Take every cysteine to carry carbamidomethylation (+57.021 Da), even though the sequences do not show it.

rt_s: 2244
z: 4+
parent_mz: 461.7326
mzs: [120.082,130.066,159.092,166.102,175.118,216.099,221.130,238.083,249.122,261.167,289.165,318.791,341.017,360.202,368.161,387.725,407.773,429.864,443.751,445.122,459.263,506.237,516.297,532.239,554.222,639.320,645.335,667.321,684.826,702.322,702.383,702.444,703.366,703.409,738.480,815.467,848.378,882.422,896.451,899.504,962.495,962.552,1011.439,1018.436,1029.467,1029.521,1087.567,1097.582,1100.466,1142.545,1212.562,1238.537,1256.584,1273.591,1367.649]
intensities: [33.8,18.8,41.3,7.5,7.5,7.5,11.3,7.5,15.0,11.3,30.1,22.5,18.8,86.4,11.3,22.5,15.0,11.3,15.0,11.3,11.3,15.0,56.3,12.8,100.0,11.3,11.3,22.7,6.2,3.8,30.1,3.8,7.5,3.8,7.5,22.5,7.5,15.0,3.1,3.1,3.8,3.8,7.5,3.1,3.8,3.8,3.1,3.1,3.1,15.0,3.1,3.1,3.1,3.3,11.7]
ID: HETADINTFLWGVANR (secure, 99%)
Molecular formula: C82H122N24O25
Calculated monoisotopic mass: 1842.9013 Da
Mass error: -0.0 ppm
Bond coverage: 10 of 15
Observed mass: 1842.901 Da
Order not shown by the fragments: H1-T3, I6-F9
Fragment matches: 120.082 [immonium F]; 159.092 [immonium W]; 175.118 [y1+]; 216.099 [int. NT]; 221.130 [int. TF-CO]; 249.122 [int. TF]; 289.165 [y2+]; 360.202 [y3+]; 368.161 [b3+]; 459.263 [y4+]; 506.237 [b9-H2O++]; 516.297 [y5+]; 554.222 [b5+]; 684.826 [b12-NH3++]; 703.366 [y12++]; 815.467 [y7+]; 1011.439 [b9-H2O+]; 1029.467 [b9+]; 1142.545 [b10+]; 1367.649 [b12-H2O+]

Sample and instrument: The sample material stems from Actinidia chinensis. Sample conditions: material: extracellular vesicles from pollen; treatment: germinated pollen; medium: germination medium (10% sucrose, boric acid, calcium nitrate). The protease used was trypsin. Instrument of acquisition: TripleTOF 6600.